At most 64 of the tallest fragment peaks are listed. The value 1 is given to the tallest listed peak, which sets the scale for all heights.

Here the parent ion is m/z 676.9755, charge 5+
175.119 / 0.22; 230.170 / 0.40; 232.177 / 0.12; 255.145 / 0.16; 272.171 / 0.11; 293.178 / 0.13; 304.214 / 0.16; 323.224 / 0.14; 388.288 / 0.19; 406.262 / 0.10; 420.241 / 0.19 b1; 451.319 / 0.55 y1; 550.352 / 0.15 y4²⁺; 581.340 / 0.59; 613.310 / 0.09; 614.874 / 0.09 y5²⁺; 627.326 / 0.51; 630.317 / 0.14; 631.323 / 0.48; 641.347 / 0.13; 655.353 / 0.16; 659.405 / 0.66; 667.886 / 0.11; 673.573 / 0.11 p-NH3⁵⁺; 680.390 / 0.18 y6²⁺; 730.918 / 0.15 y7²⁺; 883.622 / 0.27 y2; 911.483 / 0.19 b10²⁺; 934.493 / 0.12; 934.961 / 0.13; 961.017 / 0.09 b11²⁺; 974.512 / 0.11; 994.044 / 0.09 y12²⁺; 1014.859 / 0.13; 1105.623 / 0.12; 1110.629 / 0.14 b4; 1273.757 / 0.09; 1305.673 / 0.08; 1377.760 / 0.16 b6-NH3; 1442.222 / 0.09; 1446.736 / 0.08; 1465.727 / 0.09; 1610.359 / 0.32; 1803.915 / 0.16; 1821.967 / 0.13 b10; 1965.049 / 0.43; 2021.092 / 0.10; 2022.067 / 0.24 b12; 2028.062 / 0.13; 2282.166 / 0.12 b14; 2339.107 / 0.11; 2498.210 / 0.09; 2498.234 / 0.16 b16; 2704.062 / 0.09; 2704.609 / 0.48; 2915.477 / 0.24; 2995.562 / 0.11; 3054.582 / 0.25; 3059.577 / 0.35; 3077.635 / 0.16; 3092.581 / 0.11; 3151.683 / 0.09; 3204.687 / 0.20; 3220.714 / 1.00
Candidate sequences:
  (+304.21)-DK(+304.21)EEQRPSNEVTMETDK(+304.21)K(+304.21) (confident, 99%)
Precursor mass error: +0.3 ppm; Cleavages seen: 10 of 17; Source protein: Protein FAM114A2 (Fam114a2, Q8VE88); Species: Mus musculus; Neutral mass: 3379.841 Da; Residues the ladder does not order: K2-E4, Q5-R6, P7-E10, T15-D16

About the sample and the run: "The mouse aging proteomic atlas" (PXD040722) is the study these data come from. Organism of origin: Mus musculus. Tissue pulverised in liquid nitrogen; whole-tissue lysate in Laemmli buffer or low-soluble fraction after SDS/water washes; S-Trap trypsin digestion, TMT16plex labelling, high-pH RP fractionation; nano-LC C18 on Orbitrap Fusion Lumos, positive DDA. Peptides were produced with trypsin as the protease. Spectrometer: Orbitrap Fusion Lumos.